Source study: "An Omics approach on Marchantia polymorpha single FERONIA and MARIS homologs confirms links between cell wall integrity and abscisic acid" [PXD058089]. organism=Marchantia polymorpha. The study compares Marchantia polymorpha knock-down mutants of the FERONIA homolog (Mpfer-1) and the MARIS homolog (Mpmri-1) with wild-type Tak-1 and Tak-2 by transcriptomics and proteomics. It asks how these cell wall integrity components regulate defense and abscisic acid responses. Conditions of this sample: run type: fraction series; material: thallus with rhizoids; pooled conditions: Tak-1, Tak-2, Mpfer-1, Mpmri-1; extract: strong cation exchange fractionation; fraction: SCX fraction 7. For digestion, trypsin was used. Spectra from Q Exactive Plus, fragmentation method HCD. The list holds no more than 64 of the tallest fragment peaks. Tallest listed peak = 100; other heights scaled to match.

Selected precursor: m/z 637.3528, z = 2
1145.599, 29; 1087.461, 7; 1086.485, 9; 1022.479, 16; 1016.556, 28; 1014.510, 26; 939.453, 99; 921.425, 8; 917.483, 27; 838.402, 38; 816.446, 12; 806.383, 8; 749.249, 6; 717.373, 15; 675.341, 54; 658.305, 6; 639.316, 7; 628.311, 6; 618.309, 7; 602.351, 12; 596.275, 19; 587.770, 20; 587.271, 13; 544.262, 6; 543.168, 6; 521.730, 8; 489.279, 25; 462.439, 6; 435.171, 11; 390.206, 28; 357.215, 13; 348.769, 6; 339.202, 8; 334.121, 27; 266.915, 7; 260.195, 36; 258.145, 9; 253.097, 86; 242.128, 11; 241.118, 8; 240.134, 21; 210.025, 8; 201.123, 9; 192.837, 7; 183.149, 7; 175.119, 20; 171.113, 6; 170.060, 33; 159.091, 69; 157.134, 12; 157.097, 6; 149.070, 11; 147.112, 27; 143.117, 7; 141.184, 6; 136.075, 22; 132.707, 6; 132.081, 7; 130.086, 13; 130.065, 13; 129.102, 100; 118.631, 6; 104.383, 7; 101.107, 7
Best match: KEVTVDNLDLK (0.99)
Mods: none | Calculated mass: 1272.6925 Da | Mass error: -1.2 ppm | Matched intensity: 33% | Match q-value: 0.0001 | From protein: Protein phosphatase (AXG93_4225s1020, A0A176WRR0) | Position in protein: 204-214 | Species: Marchantia polymorpha
Labelled peaks:
101.11,a1+
129.10,y1-H2O+
130.09,y1-NH3+
147.11,y1+
240.13,b2-H2O+
241.12,b2-NH3+
258.15,b2+
260.20,y2+
339.20,b3-H2O+
357.22,b3+
602.35,y5+
717.37,y6+
816.45,y7+
917.48,y8+
1014.51,b9+
1016.56,y9+
1145.60,y10+
Another precursor seems to contribute: WM(+15.99)TYGEVGASR [z=2] - y1+ 175.12, b2+ 334.12, y4+ 390.21, b3+ 435.17, y5+ 489.28, y7+ 675.34, y8+ 838.40, y9+ 939.45, y10+ 1086.49